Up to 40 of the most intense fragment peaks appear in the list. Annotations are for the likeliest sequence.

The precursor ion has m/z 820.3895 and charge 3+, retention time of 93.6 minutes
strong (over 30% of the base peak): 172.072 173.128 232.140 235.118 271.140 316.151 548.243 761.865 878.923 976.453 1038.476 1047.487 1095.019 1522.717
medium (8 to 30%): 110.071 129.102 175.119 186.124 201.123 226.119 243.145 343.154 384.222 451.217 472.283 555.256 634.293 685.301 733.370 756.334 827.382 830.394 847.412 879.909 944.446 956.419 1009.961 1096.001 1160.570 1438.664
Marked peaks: 110.071 -> imm(H), 172.072 -> b2, 175.119 -> y1, 232.140 -> y2, 235.118 -> internal PH, 243.145 -> a3, 271.140 -> b3, 343.154 -> y7++, 384.222 -> b4, 548.243 -> y6, 555.256 -> b6-NH3, 685.301 -> y7, 756.334 -> y8, 761.865 -> y15++, 827.382 -> y9, 830.394 -> y16++, 878.923 -> y17++, 944.446 -> y18++, 956.419 -> y10, 976.453 -> b19-NH3++, 1009.961 -> y19++, 1038.476 -> y20++, 1095.019 -> y21++, 1522.717 -> y15
Best candidate: GNVLGMMPHPENLIEAAHGGSDGR (very strong, 99%)
PTMs: none | Elemental formula: C102H163N33O34S2 | Monoisotopic mass: 2458.1482 Da | Precursor mass error: -0.6 ppm | Matched intensity: 68% | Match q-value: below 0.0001 | Precursor neutral mass: 2458.147 Da | Stretches of unproven order: G1-N2, P10-I14, G19-D22
Likely also present: TVDYLAENVDC[Carbamidomethyl]ALR (2+, m/z 819.89): 201.123 -> b2, 316.151 -> b3, 634.293 -> y5, 733.370 -> y6, 847.412 -> y7, 1047.487 -> y9, 1160.570 -> y10, 1438.664 -> y12

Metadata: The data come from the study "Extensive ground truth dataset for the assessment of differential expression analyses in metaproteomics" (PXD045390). Protease: trypsin. Spectra were recorded on Orbitrap Exploris 480 using HCD fragmentation.